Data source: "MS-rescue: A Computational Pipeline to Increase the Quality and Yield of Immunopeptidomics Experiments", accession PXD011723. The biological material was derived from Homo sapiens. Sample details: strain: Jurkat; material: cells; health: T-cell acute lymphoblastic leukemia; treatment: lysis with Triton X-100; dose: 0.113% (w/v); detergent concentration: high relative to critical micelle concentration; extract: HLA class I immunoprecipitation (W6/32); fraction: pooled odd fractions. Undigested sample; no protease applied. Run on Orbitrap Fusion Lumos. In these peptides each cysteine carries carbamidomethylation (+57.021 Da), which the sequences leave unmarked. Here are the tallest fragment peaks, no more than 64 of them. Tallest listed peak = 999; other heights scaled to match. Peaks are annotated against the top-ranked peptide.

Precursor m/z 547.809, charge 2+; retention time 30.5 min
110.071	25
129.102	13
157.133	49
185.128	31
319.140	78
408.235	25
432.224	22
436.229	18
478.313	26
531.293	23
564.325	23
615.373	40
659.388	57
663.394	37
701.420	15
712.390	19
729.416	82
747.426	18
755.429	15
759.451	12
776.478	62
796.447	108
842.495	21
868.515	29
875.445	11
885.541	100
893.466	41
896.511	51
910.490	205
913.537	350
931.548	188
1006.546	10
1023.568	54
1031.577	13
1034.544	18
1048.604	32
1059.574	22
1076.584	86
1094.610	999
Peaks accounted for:
mz,ion
1094.61,prec
913.54,b8
910.49,y7
796.45,y6
885.54,a8
319.14,y2
776.48,b7
659.39,y5
1023.57,y8
896.51,b8-NH3
157.13,a2
893.47,y7-NH3
663.39,b6
185.13,b2
478.31,internal-HKVL
408.24,a4
110.07,Imm-H
531.29,y4
564.33,b5
432.22,y3
436.23,b4
759.45,b7-NH3
1006.55,y8-NH3
Potential peptides:
* ALNHKVLHY, probability 99%
Modified residues: none
Calculated monoisotopic mass: 1093.6033 Da
Backbone bonds with an ion: 8 of 8
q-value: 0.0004
Source protein: Engulfment and cell motility protein 2 (ELMO2, Q96JJ3)
Location: 573-581
Measured neutral mass: 1093.603 Da
Order not shown by the fragments: none